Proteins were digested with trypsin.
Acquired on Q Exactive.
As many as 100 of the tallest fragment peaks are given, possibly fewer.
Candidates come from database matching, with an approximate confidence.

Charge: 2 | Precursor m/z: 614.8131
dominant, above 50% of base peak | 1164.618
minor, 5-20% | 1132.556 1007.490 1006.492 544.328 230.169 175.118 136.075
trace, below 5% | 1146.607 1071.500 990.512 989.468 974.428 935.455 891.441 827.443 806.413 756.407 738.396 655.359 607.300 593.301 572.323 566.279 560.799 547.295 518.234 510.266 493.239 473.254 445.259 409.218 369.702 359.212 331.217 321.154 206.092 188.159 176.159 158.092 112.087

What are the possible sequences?
[TMT6plex]-ENVM[Oxidation]TAYR
Assignment confidence: very high
Other contenders: none close

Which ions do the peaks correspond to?
| m/z | ion |
|---|---|
| 112.087 | imm. R-NH3 |
| 136.075 | imm. Y |
| 158.092 | y(1)-NH3 |
| 175.118 | y(1) |
| 230.169 | cleaved tag |
| 321.154 | y(2)-NH3 |
| 331.217 | a(1) |
| 359.212 | b(1) |
| 409.218 | y(3) |
| 445.259 | a(2) |
| 473.254 | b(2) |
| 493.239 | y(4)-NH3 |
| 510.266 | y(4) |
| 544.328 | a(3) |
| 572.323 | b(3) |
| 593.301 | y(5)-CH4SO |
| 655.359 | b(4)-CH4SO |
| 756.407 | b(5)-CH4SO |
| 806.413 | y(7)-CH4SO |
| 827.443 | b(6)-CH4SO |
| 891.441 | b(6) |
| 990.512 | b(7)-CH4SO |

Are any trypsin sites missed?
None.

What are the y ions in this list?
y1, y3 and y4.